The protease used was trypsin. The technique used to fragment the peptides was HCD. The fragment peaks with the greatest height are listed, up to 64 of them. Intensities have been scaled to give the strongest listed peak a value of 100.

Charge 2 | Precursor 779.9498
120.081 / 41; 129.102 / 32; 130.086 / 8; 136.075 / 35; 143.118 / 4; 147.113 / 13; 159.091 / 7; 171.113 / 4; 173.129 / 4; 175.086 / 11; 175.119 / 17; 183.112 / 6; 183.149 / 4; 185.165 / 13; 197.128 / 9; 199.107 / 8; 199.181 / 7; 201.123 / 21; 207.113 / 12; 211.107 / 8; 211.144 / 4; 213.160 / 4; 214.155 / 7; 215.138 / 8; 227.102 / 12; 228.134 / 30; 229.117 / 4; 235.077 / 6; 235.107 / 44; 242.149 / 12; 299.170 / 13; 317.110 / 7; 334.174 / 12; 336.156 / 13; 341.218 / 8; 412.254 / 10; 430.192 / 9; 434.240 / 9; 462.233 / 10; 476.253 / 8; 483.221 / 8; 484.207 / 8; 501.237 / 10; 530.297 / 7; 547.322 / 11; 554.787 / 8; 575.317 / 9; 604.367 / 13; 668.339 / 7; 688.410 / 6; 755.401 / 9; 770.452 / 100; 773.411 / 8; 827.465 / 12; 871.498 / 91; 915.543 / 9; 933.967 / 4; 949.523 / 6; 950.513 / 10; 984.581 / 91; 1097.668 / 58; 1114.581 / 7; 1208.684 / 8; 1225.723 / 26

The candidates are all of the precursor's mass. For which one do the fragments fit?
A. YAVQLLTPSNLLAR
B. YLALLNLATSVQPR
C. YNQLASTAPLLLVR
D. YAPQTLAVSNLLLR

A = YAVQLLTPSNLLAR. Matched b and y fragment ions: 11 for A, 3 for B, 1 for C and 2 for D.

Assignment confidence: 99%
Peak assignments: 136.075 = immonium Y, 143.118 = AV-CO internal, 171.113 = AV internal, 175.119 = y1+, 197.128 = LT-H2O internal, 199.107 = TP internal, 207.113 = a2+, 214.155 = QL-CO internal, 215.138 = LT internal, 228.134 = VQ internal, 235.107 = b2+, 242.149 = QL internal, 299.170 = AVQ internal, 334.174 = b3+, 341.218 = VQL internal, 412.254 = AVQL internal, 434.240 = a4+, 462.233 = b4+, 547.322 = a5+, 575.317 = b5+, 604.367 = y11-H2O++, 688.410 = b6+, 770.452 = y7+, 871.498 = y8+, 984.581 = y9+, 1097.668 = y10+, 1208.684 = y11-NH3+, 1225.723 = y11+